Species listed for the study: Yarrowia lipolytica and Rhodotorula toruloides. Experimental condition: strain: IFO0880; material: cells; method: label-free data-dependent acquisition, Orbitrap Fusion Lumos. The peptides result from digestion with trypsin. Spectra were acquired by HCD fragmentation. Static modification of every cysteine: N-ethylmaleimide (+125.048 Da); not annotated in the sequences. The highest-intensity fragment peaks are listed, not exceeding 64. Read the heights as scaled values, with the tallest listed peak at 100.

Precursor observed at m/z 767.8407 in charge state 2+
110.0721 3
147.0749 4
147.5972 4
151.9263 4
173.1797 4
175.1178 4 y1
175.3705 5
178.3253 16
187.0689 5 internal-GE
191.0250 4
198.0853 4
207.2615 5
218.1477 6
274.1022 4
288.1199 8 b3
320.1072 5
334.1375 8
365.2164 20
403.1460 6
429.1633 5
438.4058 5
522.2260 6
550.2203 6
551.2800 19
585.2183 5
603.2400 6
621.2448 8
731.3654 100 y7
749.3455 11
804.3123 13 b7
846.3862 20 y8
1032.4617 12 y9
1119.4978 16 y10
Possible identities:
1. TGEQSWDPPTSSSR 90%
Modified residues: none
Molecular formula: C63H95N19O26
Calculated monoisotopic mass: 1533.6696 Da
Backbone bonds with an ion: 6 of 13
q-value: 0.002
Observed mass: 1533.667 Da